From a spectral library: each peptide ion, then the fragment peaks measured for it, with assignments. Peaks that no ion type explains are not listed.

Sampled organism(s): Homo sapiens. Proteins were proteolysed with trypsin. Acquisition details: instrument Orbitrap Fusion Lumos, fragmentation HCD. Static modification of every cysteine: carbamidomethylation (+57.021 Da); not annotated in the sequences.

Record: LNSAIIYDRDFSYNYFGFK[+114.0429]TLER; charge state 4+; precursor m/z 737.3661
• 200.139 , 19 = a2
• 211.108 , 12 = b2-NH3
• 228.134 , 37 = b2
• 272.160 , 15 = internal-SAI
• 304.158 , 10 = y2
• 315.167 , 12 = b3
• 369.178 , 19 = b4-NH3
• 518.293 , 38 = y4
• 637.823 , 12 = y9²⁺
• 760.430 , 30 = y5
• 907.491 , 25 = y6
• 964.518 , 100 = y7
• 1111.588 , 59 = y8
• 1159.525 , 13 = y17-NH3²⁺
• 1168.050 , 20 = y17²⁺
• 1168.548 , 43 = y17²⁺ M+1
• 1224.583 , 32 = y18²⁺
• 1274.653 , 26 = y9
• 1388.680 , 17 = y10
Reliability: 99%

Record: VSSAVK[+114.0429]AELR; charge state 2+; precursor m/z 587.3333
• 159.112 , 16 = a2
• 175.118 , 17 = y1
• 187.106 , 17 = b2
• 246.108 , 10 = internal-SSA
• 256.129 , 21 = b3-H2O
• 288.204 , 28 = y2
• 327.164 , 13 = b4-H2O
• 345.179 , 25 = b4
• 415.247 , 31 = y6²⁺
• 450.767 , 14 = y7²⁺
• 485.276 , 18 = y8-H2O²⁺
• 488.284 , 48 = y4
• 494.283 , 39 = y8²⁺
• 537.801 , 29 = y9²⁺
• 730.421 , 100 = y5
• 829.490 , 54 = y6
• 900.520 , 49 = y7
• 987.560 , 60 = y8
• 1074.582 , 38 = y9
Reliability: 99%